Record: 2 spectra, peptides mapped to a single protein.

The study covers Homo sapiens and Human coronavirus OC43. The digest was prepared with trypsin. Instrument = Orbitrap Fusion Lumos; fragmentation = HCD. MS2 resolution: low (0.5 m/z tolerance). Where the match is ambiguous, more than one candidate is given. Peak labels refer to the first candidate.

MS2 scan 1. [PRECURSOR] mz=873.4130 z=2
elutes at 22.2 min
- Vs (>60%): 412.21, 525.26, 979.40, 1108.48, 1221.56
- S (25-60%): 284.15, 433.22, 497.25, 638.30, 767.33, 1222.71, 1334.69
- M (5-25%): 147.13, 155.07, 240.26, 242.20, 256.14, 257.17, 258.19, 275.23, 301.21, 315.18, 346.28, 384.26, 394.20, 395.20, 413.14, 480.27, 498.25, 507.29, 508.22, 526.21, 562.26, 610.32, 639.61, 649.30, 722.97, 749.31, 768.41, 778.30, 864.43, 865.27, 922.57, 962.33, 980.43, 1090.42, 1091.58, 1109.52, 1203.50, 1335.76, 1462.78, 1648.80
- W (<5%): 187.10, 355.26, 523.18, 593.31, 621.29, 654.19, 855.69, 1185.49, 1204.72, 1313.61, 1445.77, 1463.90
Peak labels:
- 1221.56: y12
- 412.21: b4
- 979.40: y10
- 1108.48: y11
- 525.26: b5
- 1222.71: y12 iso1
- 284.15: b3
- 497.25: a5
- 1334.69: y13
- 638.30: b6
- 767.33: b7
- 433.22: y4
- 922.57: y9
- 980.43: y10 iso1
- 1109.52: y11 iso1
- 649.30: y6
- 610.32: a6
- 258.19: y2-NH3
- 413.14: b4 iso1
- 1090.42: y11-H2O
- 1335.76: y13 iso1
- 155.07: b2
- 384.26: a4
- 508.22: b5-NH3
- 275.23: y2
- 346.28: y3
- 526.21: b5 iso1
- 147.13: y1
- 257.17: y2-H2O
- 962.33: y10-NH3
- 778.30: y7
- 1462.78: y14
- 1091.58: y11-H2O iso1
- 768.41: b7 iso1
- 562.26: y5
- 507.29: b5-H2O
- 395.20: b4-NH3
- 256.14: a3
- 394.20: b4-H2O
- 1203.50: y12-H2O
- 1648.80: y16
- 722.97: y14-H2O²⁺
- 749.31: b7-H2O
- 1313.61: b13
- 1445.77: y14-NH3
- 621.29: b6-NH3
- 1463.90: y14 iso1
Rank 1: PGEQILEGGSESESAQK
Probability correct: 99%

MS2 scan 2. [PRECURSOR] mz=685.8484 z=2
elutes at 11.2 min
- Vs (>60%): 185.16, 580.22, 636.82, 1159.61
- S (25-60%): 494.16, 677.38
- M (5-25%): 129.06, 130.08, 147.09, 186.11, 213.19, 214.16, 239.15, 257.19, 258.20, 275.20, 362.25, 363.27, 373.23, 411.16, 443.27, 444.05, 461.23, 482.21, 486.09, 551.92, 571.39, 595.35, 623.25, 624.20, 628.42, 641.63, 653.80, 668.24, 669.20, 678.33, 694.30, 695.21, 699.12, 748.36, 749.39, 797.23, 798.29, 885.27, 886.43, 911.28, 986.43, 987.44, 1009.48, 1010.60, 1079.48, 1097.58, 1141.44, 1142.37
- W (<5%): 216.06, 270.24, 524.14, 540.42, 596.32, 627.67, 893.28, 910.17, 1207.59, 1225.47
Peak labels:
- 580.22: y11²⁺
- 185.16: a2
- 494.16: y9²⁺
- 748.36: y7
- 362.25: y3
- 213.19: b2
- 129.06: y1-H2O
- 147.09: y1
- 258.20: y2-NH3
- 461.23: y4
- 623.25: b6
- 595.35: a6
- 275.20: y2
- 986.43: y9
- 694.30: b7
- 1009.48: b10
- 486.09: b5
- 363.27: y3 iso1
- 1141.44: y11-NH3
- 257.19: y2-H2O
- 1207.59: b12-NH3
- 270.24: b3
Rank 1: VIGDTHASEVSQK
Probability correct: 99%

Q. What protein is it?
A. Transport and Golgi organization protein 1 homolog (MIA3, Q5JRA6, Homo sapiens).